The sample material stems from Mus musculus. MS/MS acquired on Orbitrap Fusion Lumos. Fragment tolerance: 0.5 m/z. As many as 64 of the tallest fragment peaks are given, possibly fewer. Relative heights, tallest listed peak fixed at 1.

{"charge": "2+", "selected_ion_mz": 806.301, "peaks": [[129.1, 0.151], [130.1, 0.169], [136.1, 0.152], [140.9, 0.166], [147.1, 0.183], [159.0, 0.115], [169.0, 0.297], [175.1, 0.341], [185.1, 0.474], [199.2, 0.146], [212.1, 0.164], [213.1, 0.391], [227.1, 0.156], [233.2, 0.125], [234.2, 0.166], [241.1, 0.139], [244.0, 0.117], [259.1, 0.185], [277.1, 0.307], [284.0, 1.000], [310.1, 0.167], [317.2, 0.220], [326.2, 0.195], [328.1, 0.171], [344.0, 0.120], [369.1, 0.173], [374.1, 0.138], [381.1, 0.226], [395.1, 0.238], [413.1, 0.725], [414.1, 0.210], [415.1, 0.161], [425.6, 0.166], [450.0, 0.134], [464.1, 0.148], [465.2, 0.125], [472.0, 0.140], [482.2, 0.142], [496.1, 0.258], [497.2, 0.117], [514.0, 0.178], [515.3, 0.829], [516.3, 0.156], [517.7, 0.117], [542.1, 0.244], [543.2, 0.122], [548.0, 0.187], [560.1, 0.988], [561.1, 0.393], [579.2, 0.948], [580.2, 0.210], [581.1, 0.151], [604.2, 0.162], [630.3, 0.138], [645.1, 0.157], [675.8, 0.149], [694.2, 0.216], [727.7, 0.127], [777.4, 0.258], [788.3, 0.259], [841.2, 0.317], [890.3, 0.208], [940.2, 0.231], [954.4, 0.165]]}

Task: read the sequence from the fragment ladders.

A precursor at m/z 806.301 with charge 2+ means a neutral mass of 1610.587 Da.

y fragments, read from the C-terminus, starting with one water and one proton (19.018):
y1 147.1: +128.1 = K/Q
y2 234.2: +87.1 = S
y3 381.1: +146.9 = possibly F, or M(+15.99)
y4 482.2: +101.1 = T
y5 579.2: +97.0 = P
y6 694.2: +115.0 = D
y7 841.2: +147.0 = F
y8 954.4: +113.2 = L/I
From: last y ion; to: whole peptide (MH+); difference: 657.2 = unidentified residues

These steps get as far as {657.2}LFDPT{146.9}S(K/Q), leaving the gaps open. L = Leu or Ile.

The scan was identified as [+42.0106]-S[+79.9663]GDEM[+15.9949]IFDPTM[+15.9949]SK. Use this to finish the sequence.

657.2: [+42.0106]-S[+79.9663]GDEM[+15.9949], 657.135 by calculation
146.9: M[+15.9949], 147.035 by calculation
Peptide mass: 1610.588 Da (calculated).

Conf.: high
Matched peaks:
y(1)	147.1
b(2)-H3PO4	169.0
y(2)	234.2
b(3)-H3PO4	284.0
y(3)	381.1
b(4)-H3PO4	413.1
b(4)-H3PO4 M+1	414.1
y(4)-H2O	464.1
y(4)	482.2
b(5)-H3PO4	560.1
b(5)-H3PO4 M+1	561.1
y(5)	579.2
y(5) M+1	580.2
y(6)	694.2
y(7)	841.2
y(8)	954.4